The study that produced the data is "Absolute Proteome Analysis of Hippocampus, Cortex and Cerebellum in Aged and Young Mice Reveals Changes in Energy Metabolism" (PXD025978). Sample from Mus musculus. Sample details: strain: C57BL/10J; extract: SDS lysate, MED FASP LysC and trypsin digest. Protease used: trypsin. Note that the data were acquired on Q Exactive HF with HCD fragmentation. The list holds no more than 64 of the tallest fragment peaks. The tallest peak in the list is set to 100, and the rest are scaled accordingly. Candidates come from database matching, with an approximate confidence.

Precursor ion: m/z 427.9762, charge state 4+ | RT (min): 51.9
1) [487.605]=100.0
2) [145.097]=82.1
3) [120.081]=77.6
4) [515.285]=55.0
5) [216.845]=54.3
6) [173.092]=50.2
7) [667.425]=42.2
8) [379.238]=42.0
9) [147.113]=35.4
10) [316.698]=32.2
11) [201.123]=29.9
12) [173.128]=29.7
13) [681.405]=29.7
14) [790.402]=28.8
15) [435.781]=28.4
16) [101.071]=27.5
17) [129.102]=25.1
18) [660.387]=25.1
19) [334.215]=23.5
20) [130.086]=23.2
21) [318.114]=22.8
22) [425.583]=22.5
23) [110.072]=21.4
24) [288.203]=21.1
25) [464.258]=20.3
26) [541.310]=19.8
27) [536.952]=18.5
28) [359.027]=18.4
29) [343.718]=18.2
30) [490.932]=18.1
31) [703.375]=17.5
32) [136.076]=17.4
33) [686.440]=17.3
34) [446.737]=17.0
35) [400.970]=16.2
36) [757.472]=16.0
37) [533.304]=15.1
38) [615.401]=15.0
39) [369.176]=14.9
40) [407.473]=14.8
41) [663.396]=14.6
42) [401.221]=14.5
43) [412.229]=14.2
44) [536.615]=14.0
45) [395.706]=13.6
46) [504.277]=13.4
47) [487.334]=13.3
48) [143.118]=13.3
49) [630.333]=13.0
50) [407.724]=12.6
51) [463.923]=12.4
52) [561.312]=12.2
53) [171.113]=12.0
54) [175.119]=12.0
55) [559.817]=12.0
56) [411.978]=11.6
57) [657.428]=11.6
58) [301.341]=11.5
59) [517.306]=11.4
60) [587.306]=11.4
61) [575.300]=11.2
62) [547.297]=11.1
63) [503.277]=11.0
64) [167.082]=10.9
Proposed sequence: TM(+15.99)ADRILTMRSELR - high, 98%
Chemical formula: C69H125N23O23S2
Precursor mass error: -0.2 ppm
Bonds covered: 10 of 13
Taxon: Mus musculus
Precursor neutral mass: 1707.876 Da
Residues the ladder does not order: T8-R10, S11-E12
Assigned peaks: y1 at 175.119, y2 at 288.203, y4 at 504.277, y7 2+ at 446.737, y8 2+ at 503.277, y9 2+ at 559.817, y10 3+ at 425.583, y11 3+ at 463.923, y12 3+ at 487.605, y13 3+ at 536.615, p-CH4SO 4+ at 411.978, p-CH4SO 4+ isotope at 412.229, y11 3+ isotope at 464.258, y13 3+ isotope at 536.952
Another precursor seems to contribute: LYRQVLFSADDRVK, 4+, precursor 428.24. Ions: y1 at 147.113, y4 at 517.306, b4 at 561.312, b5 at 660.387, y6 at 703.375, y7 at 790.402